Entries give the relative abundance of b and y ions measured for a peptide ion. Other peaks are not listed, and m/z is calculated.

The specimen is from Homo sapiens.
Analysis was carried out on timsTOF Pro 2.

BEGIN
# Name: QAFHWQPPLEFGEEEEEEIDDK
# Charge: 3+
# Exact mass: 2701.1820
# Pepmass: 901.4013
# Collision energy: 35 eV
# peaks
262.140 / 59 <y2>
347.171 / 48 <b3>
377.167 / 75 <y3>
399.688 / 70 <b6++>
448.214 / 68 <b7++>
490.251 / 100 <y4>
496.741 / 67 <b8++>
553.283 / 73 <b9++>
617.804 / 61 <b10++>
619.293 / 27 <y5>
632.757 / 75 <y10++>
661.268 / 87 <y11++>
670.310 / 56 <b5>
691.338 / 49 <b11++>
719.849 / 33 <b12++>
734.802 / 73 <y12++>
748.336 / 39 <y6>
784.370 / 57 <b13++>
798.368 / 91 <b6>
799.323 / 65 <y13++>
848.891 / 73 <b14++>
877.379 / 68 <y7>
895.421 / 63 <b7>
904.391 / 52 <y15++>
913.413 / 58 <b15++>
952.918 / 92 <y16++>
977.934 / 27 <b16++>
1006.421 / 29 <y8>
1042.455 / 58 <b17++>
1135.464 / 32 <y9>
1163.519 / 13 <b19++>
1234.600 / 13 <b10>
1321.528 / 28 <y11>
1438.690 / 53 <b12>
END

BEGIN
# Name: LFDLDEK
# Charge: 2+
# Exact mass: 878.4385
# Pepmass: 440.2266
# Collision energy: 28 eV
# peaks
261.160 / 15 <b2>
276.155 / 21 <y2>
376.187 / 13 <b3>
391.182 / 57 <y3>
504.266 / 33 <y4>
619.293 / 100 <y5>
766.362 / 24 <y6>
END

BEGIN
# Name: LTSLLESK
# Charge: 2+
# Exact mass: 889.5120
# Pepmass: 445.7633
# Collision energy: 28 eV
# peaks
234.145 / 62 <y2>
363.187 / 100 <y3>
476.271 / 90 <y4>
589.356 / 87 <y5>
676.388 / 56 <y6>
777.435 / 23 <y7>
END